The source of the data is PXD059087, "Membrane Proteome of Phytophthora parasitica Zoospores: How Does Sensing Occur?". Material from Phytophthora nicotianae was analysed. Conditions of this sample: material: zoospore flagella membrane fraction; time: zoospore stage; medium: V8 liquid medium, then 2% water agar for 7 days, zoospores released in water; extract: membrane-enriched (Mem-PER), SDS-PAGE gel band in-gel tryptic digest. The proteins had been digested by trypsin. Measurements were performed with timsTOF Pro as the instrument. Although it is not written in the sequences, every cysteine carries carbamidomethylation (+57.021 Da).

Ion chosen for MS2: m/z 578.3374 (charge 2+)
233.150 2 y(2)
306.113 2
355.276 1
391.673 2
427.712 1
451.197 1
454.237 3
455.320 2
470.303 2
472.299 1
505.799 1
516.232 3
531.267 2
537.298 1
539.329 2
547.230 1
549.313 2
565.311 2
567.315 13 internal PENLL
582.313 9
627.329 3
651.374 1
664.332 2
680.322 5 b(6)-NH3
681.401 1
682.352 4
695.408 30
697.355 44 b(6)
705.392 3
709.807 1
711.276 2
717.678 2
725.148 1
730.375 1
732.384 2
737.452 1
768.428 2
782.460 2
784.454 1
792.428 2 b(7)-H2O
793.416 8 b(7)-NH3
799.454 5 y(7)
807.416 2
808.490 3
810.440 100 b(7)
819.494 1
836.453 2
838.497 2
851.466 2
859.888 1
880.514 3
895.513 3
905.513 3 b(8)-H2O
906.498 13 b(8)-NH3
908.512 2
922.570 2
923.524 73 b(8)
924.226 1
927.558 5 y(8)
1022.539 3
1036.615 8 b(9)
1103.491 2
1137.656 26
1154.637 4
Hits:
1. DLKPENLLLT - about even, 60%
2. DLKPENILLT - less likely, 10%
3. DLKPENLLIT - less likely, 10%
4. DIKPENILIT - less likely, 10%
These differ only by I and L, which have the same mass.
Observed mass: 1154.660 Da